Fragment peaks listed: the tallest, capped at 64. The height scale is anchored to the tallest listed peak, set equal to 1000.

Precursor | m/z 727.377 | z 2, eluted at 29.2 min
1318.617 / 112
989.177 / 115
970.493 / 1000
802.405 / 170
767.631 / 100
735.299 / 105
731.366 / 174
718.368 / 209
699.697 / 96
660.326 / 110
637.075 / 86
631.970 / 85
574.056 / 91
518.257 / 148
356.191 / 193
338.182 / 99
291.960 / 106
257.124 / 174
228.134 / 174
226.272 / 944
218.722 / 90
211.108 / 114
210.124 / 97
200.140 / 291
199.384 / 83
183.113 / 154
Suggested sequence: QVQQPAAAAAAGGGEK
P(correct): 0.90
Calculated mass: 1452.7321 Da; Explained intensity: 58%; Bond coverage: 7 of 15; Protein: Glycerol-3-phosphate acyltransferase (CHLRE_06g273250v5, H9CTH0); Protein's organism: Chlamydomonas reinhardtii; Measured neutral mass: 1452.739 Da; Order not shown by the fragments: Q1-V2, P5-A6, A11-K16
Peak assignments:
1318.617 / 112 = ?
989.177 / 115 = ?
970.493 / 1000 = y12
802.405 / 170 = y10
767.631 / 100 = ?
735.299 / 105 = ?
731.366 / 174 = y9
718.368 / 209 = precursor-H2O(2+)
699.697 / 96 = ?
660.326 / 110 = y8
637.075 / 86 = ?
631.970 / 85 = ?
574.056 / 91 = ?
518.257 / 148 = y6
356.191 / 193 = b3
338.182 / 99 = b3-H2O
291.960 / 106 = ?
257.124 / 174 = internal QQ
228.134 / 174 = b2
226.272 / 944 = ?
218.722 / 90 = ?
211.108 / 114 = b2-NH3
210.124 / 97 = b2-H2O
200.140 / 291 = a2
199.384 / 83 = ?
183.113 / 154 = ?

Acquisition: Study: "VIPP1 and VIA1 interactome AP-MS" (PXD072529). Species listed for the study: Synechocystis sp. PCC 6803 and Chlamydomonas reinhardtii. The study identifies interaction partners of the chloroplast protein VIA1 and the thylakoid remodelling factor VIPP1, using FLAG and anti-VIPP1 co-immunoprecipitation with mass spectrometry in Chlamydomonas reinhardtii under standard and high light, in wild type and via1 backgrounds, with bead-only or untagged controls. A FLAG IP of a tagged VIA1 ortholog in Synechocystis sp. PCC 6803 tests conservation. The sample: extract: co-immunoprecipitation eluate, in-gel trypsin digest. Proteins were digested with trypsin. The peptide ions were fragmented by HCD.